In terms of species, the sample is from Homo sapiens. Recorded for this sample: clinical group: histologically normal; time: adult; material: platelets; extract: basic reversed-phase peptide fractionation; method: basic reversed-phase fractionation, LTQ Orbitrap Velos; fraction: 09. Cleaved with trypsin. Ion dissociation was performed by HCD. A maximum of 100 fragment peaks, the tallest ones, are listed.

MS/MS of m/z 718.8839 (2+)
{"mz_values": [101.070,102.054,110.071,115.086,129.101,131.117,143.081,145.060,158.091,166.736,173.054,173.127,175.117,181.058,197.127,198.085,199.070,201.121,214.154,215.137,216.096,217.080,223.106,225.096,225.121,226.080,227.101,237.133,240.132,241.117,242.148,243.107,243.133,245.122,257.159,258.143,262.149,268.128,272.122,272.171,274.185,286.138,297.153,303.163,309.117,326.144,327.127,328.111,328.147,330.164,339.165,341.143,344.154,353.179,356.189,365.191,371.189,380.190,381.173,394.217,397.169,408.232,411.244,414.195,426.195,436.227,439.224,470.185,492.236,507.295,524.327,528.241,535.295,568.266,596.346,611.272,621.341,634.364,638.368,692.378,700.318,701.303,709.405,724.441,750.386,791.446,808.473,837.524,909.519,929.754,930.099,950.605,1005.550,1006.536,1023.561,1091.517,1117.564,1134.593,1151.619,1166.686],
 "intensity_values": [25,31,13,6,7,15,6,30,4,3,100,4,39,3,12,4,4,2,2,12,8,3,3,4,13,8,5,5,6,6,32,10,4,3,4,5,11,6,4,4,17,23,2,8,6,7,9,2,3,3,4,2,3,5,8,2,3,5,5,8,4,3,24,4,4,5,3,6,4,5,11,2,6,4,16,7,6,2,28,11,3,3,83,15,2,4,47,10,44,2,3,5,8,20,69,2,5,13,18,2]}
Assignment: [Carbamyl]-ELQNTVANLHVR (confidence 99%)
Modifications: carbamylation on the N-terminus | Monoisotopic mass: 1435.7532 Da | Mass error: +0.1 ppm | Explained intensity: 73% | Bonds covered: 11 of 11 | Protein match: Secretory carrier-associated membrane protein 2 (SCAMP2, O15127) | Neutral mass: 1435.753 Da
Matched peaks: {"imm(Q)": 101.070, "imm(E)": 102.054, "imm(H)": 110.071, "a1": 145.060, "y1-NH3": 158.091, "b1": 173.054, "int(TV-CO)": 173.127, "y1": 175.117, "int(NT-H2O)": 198.085, "int(TV)": 201.121, "int(LQ-CO)": 214.154, "int(NT)": 216.096, "int(HV)": 237.133, "int(LQ)": 242.148, "int(QN)": 243.107, "y2-NH3": 257.159, "a2": 258.143, "b2-H2O": 268.128, "y2": 274.185, "b2": 286.138, "int(QNT-H2O)": 326.144, "int(QNT)": 344.154, "int(LQN)": 356.189, "int(NLH)": 365.191, "y3-NH3": 394.217, "b3-NH3": 397.169, "y3": 411.244, "b3": 414.195, "int(ANLH)": 436.227, "y4-NH3": 507.295, "y4": 524.327, "b4": 528.241, "b5-H2O": 611.272, "y5-NH3": 621.341, "y5": 638.368, "y6-NH3": 692.378, "y6": 709.405, "y7-NH3": 791.446, "y7": 808.473, "y8": 909.519, "y9-H2O": 1005.550, "y9-NH3": 1006.536, "y9": 1023.561, "y10-NH3": 1134.593, "y10": 1151.619}